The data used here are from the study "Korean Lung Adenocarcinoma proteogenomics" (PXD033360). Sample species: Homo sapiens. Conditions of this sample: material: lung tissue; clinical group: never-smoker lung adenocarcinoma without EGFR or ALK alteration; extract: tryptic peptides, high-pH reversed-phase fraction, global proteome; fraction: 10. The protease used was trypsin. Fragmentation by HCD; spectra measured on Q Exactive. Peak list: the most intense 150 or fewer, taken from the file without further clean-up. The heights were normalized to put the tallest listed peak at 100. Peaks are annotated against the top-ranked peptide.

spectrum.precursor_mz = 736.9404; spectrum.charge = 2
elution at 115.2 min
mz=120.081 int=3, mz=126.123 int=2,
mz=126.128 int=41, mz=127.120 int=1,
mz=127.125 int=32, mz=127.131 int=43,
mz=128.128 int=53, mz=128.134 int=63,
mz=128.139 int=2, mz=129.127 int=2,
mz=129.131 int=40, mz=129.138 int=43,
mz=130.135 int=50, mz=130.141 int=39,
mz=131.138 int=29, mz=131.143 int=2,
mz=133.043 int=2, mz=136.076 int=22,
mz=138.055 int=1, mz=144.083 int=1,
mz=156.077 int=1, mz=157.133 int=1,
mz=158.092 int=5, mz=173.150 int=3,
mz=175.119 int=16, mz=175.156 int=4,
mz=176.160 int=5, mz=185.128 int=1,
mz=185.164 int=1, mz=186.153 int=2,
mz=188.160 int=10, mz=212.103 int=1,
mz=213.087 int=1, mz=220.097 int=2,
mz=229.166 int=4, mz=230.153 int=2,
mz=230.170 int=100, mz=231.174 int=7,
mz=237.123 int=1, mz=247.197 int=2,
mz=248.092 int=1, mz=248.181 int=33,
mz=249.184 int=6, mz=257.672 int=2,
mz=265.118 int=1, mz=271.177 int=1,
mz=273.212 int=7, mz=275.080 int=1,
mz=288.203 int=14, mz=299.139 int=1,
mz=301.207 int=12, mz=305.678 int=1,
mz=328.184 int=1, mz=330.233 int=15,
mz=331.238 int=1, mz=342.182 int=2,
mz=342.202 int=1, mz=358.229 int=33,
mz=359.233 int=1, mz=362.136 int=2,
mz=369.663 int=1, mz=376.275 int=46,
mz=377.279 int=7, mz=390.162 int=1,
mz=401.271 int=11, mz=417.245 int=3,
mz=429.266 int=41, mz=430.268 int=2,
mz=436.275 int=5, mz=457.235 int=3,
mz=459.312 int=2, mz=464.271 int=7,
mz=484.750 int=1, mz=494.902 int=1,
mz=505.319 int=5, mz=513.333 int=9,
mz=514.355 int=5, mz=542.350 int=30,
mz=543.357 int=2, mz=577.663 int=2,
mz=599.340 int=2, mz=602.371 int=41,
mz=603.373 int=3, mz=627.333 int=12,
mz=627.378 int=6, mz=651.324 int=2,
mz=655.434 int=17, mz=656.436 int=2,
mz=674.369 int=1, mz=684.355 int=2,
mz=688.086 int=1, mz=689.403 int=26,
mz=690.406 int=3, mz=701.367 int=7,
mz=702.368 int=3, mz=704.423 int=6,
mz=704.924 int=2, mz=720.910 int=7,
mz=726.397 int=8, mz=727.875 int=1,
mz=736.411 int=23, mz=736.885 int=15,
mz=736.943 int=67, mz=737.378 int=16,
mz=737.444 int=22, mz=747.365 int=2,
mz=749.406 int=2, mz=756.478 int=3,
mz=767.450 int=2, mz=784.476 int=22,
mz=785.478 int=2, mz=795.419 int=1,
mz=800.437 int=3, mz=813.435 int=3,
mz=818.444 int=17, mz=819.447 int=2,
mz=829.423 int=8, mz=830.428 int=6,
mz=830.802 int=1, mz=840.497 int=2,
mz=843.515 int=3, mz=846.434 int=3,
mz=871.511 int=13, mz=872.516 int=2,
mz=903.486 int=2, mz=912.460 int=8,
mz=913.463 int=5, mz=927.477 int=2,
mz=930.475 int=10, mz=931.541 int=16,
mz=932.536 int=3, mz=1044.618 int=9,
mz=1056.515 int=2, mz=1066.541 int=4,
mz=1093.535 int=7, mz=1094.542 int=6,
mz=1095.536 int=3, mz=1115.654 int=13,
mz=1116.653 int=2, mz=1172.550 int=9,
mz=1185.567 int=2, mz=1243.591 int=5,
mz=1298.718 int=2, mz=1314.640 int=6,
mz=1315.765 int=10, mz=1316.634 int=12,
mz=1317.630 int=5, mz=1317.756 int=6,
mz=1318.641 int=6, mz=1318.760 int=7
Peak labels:
y1: 376.275
y2: 505.319
y3: 602.371
y4: 689.403
y5: 818.444
y7: 1044.618
y8: 1115.654
b1: 358.229
b2: 429.266
b3: 542.350
b4: 655.434
b5: 784.476
b6: 871.511
y5-H2O: 800.437
b5-NH3: 767.450
a1: 330.233
a2: 401.271
a3: 514.355
a5: 756.478
a6: 843.515
prec^2: 736.943
internal AI-CO: 157.133
internal AI: 185.128
whole tag: 230.170
reporter ion: 126.123
reporter ion: 126.128
reporter ion: 127.120
reporter ion: 127.125
reporter ion: 127.131
reporter ion: 128.128
reporter ion: 128.134
reporter ion: 128.139
reporter ion: 129.127
reporter ion: 129.131
reporter ion: 129.138
reporter ion: 130.135
reporter ion: 130.141
reporter ion: 131.138
reporter ion: 131.143
whole tag 13C: 231.174
a1 13C: 331.238
b1 13C: 359.233
y1 13C: 377.279
b2 13C: 430.268
b3 13C: 543.357
y3 13C: 603.373
b4 13C: 656.436
y4 13C: 690.406
prec^2 13C: 737.444
b5 13C: 785.478
y5 13C: 819.447
b6 13C: 872.516
y8 13C: 1116.653
Putative peptide: [TMT6plex]-QAILESPEK[TMT6plex] - 99%
Molecular formula: C60[13C]8H115N13[15N]2O20
Monoisotopic mass: 1471.8652 Da
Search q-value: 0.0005
Species: Homo sapiens
Order not shown by the fragments: none